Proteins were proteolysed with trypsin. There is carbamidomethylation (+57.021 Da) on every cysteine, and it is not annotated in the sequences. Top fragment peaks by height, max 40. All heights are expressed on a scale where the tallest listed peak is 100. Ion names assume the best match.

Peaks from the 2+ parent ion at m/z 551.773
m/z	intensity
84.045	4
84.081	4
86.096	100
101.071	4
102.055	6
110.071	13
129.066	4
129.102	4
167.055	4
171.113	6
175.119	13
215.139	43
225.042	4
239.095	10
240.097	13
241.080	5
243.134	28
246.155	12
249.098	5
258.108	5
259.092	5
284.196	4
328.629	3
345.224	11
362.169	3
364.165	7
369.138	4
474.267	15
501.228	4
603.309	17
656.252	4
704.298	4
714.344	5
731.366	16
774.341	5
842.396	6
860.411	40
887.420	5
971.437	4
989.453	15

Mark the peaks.
y1 (175.12) | y2 (246.16) | y3 (345.22) | y4 (474.27) | y5 (603.31) | y6 (731.37) | y7 (860.41) | y8 (989.45) | b2 (243.13) | y6-NH3 (714.34) | y7-H2O (842.40) | y8-H2O (971.44) | a2 (215.14) | int(VA) (171.11) | int(EQ-H2O) (240.10) | int(EE-H2O) (241.08) | int(EQ) (258.11) | int(EE) (259.09) | E-H2O immonium (84.05) | L/I immonium (86.10) | Q immonium (101.07) | E immonium (102.06)

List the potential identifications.
IEEQEEVAR 0.99

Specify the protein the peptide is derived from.
DNA polymerase III subunit alpha (dnaE, Q9ZJF9, Helicobacter pylori), residues 1090 to 1098.

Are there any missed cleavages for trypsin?
No, none.

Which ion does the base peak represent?
The peak at m/z 86.096 is the ion L/I immonium, which here means the immonium ion of leucine or isoleucine.

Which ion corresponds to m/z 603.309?
It is y5 at m/z 603.309: the last 5 residues (EEVAR), charge 1+.